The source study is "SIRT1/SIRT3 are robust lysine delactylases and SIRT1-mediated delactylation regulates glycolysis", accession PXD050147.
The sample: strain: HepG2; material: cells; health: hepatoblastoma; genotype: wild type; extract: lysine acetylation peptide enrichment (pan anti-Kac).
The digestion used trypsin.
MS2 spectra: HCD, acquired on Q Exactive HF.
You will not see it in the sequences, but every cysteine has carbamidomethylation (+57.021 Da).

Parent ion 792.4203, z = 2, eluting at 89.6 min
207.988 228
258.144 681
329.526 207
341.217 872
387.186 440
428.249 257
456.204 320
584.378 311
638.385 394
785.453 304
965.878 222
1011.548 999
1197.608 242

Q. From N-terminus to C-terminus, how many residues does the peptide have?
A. 14 residues long.

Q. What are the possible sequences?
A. SK(ac)ESVPEFPLSPPK
ID confidence: confident, 98%
Alternatives: none

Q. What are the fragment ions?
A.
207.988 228 ?
258.144 681 b2
329.526 207 ?
341.217 872 y3
387.186 440 b3
428.249 257 y4
456.204 320 b4-18
584.378 311 ?
638.385 394 y6
785.453 304 y7
965.878 222 ?
1011.548 999 y9
1197.608 242 ?

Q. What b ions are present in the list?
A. b2 and b3.

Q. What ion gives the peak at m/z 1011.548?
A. That's y9 at m/z 1011.548, in other words the last 9 residues (PEFPLSPPK), charge 1+.

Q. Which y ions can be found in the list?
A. y3, y4, y6, y7 and y9.

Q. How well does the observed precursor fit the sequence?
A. Theoretical m/z 792.4194; mass error +1.1 ppm.